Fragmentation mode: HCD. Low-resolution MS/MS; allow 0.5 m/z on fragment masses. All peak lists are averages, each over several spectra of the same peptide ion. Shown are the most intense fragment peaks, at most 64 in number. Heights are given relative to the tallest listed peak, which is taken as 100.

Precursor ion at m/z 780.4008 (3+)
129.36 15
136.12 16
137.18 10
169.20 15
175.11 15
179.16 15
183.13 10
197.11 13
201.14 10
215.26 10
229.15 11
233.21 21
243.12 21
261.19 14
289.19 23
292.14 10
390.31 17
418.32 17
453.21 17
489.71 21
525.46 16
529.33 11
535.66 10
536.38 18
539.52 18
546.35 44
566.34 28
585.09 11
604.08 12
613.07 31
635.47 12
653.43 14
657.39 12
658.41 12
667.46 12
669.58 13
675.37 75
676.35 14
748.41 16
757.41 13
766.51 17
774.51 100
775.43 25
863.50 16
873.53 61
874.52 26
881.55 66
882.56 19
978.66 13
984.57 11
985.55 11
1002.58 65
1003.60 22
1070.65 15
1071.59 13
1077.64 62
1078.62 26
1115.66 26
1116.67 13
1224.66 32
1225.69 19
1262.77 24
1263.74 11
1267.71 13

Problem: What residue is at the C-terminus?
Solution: R (arginine).

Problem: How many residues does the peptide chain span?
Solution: Number of residues: 20.

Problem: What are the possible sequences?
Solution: IDSHITVDPVFLEVVEQENR (prob. 0.99)

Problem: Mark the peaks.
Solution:
175.11 y1
229.15 b2
289.19 y2
418.32 y3
453.21 b4
529.33 y4-NH3
539.52 b10²⁺
546.35 y4
566.34 b5
604.08 b11-H2O²⁺
613.07 b11²⁺
657.39 y5-H2O
667.46 b6
669.58 b12²⁺
675.37 y5
676.35 y5 isotope
748.41 b7-H2O
757.41 y6-NH3
766.51 b7
863.50 b8-H2O
873.53 y7
874.52 y7 isotope
881.55 b8
882.56 b8 isotope
978.66 b9
984.57 y8-H2O
985.55 y8-NH3
1002.58 y8
1003.60 y8 isotope
1077.64 b10
1078.62 b10 isotope
1115.66 y9
1116.67 y9 isotope
1224.66 b11
1225.69 b11 isotope
1262.77 y10
1263.74 y10 isotope

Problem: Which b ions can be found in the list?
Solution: b2, b4, b5, b6, b7, b8, b9, b10, b11 and b12.

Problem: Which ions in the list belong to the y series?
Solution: y1, y2, y3, y4, y5, y7, y8, y9 and y10.

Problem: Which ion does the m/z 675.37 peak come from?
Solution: m/z 675.37 is assigned as y5, that is, the last 5 residues (EQENR), charge 1+.